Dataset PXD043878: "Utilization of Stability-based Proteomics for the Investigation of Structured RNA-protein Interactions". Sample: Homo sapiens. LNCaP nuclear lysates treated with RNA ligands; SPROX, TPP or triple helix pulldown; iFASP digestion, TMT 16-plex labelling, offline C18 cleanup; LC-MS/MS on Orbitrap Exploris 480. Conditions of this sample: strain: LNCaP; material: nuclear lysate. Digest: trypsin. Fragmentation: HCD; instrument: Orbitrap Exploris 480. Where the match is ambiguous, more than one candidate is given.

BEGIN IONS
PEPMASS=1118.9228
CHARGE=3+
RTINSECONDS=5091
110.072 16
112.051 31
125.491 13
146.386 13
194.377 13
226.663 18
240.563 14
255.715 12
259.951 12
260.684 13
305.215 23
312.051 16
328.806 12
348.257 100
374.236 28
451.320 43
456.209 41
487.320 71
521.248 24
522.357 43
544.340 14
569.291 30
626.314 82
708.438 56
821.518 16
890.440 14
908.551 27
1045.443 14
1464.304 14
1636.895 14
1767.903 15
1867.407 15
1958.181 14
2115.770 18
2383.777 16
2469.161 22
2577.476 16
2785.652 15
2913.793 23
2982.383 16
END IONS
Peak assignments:
110.072,H immonium
305.215,whole tag
451.320,y1
456.209,b1
521.248,internal PNTAH
522.357,y2
569.291,b2
626.314,b3
708.438,y3
821.518,y4
908.551,y5
Candidate sequences:
- (+304.21)-C(+47.98)LGIPNTAHFANVTQIEDAVSLWAK(+304.21) (40%)
Measured neutral mass: 3353.747 Da